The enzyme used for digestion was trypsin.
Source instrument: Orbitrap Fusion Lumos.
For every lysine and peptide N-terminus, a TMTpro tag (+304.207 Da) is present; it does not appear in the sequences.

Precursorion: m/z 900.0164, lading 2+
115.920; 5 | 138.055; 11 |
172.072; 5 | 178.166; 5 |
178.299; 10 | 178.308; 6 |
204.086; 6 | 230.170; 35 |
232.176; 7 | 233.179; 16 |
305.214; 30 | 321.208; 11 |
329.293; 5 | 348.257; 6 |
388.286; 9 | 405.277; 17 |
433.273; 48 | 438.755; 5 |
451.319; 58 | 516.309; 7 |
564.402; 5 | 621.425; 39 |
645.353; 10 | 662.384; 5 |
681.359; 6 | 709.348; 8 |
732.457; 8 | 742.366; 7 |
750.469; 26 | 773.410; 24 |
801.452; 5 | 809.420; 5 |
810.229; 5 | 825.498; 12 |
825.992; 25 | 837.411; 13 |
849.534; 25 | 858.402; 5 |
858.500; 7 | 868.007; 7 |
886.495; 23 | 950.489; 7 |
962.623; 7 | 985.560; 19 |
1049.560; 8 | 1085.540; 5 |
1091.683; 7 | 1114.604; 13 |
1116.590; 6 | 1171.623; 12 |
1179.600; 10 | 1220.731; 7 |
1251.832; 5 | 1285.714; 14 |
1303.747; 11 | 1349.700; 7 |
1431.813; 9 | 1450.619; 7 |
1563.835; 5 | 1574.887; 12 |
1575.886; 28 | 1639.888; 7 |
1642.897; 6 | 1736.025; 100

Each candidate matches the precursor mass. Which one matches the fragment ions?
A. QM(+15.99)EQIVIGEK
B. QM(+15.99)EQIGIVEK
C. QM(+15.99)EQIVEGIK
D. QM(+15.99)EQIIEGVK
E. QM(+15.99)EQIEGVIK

C

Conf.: secure, 99%
Interpreted peaks:
y1: 451.32
y2: 564.40
y3: 621.43
y4: 750.47
y5: 849.53
y6: 962.62
b1: 433.27
b3: 709.35
b4: 837.41
b5: 950.49
b6: 1049.56
y4-H2O: 732.46
b2-CH4SO: 516.31
b3-CH4SO: 645.35
b4-CH4SO: 773.41
b5-CH4SO: 886.50
b6-CH4SO: 985.56
b7-CH4SO: 1114.60
b8-CH4SO: 1171.62
a1: 405.28
a3: 681.36
whole tag: 305.21